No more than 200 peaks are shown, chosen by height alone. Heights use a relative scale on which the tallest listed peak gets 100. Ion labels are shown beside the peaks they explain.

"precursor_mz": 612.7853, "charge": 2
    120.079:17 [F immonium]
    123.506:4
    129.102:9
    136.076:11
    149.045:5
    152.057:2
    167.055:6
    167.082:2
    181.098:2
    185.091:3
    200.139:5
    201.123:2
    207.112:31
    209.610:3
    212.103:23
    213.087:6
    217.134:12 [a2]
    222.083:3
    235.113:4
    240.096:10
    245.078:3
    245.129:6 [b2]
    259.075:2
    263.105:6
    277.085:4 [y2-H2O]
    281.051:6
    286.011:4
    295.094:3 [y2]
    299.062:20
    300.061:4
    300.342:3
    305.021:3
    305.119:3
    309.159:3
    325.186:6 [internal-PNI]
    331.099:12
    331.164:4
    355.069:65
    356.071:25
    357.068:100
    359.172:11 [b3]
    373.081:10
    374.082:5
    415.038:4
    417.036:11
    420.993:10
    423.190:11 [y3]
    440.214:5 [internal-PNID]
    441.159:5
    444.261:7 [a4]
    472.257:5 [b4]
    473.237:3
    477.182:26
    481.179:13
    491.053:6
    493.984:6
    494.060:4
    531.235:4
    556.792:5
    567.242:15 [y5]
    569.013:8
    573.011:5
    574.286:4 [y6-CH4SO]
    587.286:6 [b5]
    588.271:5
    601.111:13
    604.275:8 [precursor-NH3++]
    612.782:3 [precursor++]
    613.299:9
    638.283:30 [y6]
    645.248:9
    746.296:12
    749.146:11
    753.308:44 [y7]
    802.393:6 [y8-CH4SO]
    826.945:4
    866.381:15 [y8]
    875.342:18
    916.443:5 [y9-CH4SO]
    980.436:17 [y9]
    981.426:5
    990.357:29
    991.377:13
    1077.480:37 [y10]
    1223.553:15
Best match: FPNIDAGSKEM[+15.9949], 99%
Mods: oxidation on M11
Formula: C52H81N13O19S
Monoisotopic mass: 1223.5492 Da
Precursor mass error: +5.6 ppm
Intensity explained: 29%
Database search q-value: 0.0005
From protein: Bifunctional UDP-N-acetylglucosamine 2-epimerase/N-acetylmannosamine kinase (GNE, Q9Y223)
Position in protein: 251-261

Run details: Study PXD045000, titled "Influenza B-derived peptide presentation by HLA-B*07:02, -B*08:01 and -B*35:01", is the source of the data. The origin of the sample is Homo sapiens. Sample conditions: strain: C1R.B*35:01; material: B-lymphoblastoid cells; genotype: transfected with HLA-B*35:01; treatment: uninfected; extract: HLA class I peptides immunopurified with W6/32 antibody; fraction: pool 7. Keep in mind that nobody digested this sample with a protease before measuring it. What were the spectra measured on? Q Exactive.